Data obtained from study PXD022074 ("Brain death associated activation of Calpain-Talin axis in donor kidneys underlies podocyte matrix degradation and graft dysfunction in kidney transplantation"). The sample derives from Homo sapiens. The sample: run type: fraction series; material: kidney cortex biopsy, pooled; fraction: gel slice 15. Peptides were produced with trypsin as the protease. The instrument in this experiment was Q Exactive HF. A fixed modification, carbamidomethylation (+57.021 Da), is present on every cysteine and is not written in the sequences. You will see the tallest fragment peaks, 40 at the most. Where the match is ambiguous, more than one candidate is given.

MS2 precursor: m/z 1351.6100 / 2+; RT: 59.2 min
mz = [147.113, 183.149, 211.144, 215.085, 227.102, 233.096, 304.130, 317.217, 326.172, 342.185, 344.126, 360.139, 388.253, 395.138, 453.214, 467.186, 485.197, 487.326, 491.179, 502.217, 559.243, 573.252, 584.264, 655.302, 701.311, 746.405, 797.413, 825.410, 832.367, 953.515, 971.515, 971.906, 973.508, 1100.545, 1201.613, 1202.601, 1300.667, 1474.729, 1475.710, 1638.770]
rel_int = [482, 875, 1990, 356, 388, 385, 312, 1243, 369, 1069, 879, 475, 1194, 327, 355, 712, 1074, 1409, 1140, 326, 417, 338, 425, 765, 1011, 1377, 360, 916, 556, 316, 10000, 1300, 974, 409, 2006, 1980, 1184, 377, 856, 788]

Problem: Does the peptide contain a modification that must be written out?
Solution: Yes; oxidation on M7.

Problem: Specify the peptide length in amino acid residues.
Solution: The peptide has 25 residues.

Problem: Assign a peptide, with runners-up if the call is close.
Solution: MTEEPLM[Oxidation]CAYCVTEPGAGSDVAGIK, 99%

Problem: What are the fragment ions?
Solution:
971.515  y11
1201.613  y13
211.144  int. PL
487.326  y5
746.405  y8
317.217  y3
388.253  y4
1300.667  y14
491.179  b4
485.197  int. PGAGSD
701.311  b6
344.126  b3-H2O
183.149  int. PL-CO
147.113  y1
360.139  int. TEE
1100.545  y12
227.102  int. EP
233.096  b2
215.085  b2-H2O
395.138  int. CAY
953.515  y11-H2O

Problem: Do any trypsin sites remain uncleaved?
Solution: It has none.

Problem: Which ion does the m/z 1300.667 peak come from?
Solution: The annotation at m/z 1300.667 is y14, which stands for the last 14 residues (VTEPGAGSDVAGIK), charge 1+.